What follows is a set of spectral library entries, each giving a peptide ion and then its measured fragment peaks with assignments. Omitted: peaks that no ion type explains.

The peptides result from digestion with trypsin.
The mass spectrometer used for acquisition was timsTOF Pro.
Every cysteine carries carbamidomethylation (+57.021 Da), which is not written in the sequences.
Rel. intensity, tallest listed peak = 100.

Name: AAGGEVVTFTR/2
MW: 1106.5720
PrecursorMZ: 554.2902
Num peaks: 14
423.23 9 y3
457.24 10 a6
474.25 6 y9-H2O++
485.24 19 b6
506.27 6 y4-H2O
524.28 82 y4
605.34 7 y5-H2O
623.35 80 y5
722.41 82 y6
851.45 24 y7
908.47 35 y8
965.49 100 y9
1018.51 7 y10-H2O
1036.55 9 y10
Reliability: firm, 99%

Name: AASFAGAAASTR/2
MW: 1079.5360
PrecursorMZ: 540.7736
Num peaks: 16
230.11 8 b3
235.11 11 internal-SF
363.20 7 y3
377.18 5 b4
430.21 9 b5-H2O
434.23 16 y4
448.22 5 b5
505.26 34 y5
576.30 28 y6
633.33 86 y7
687.34 6 y8-NH3
704.37 100 y8
851.43 46 y9
921.45 5 y10-NH3
938.46 40 y10
1009.49 5 y11
Reliability: firm, 99%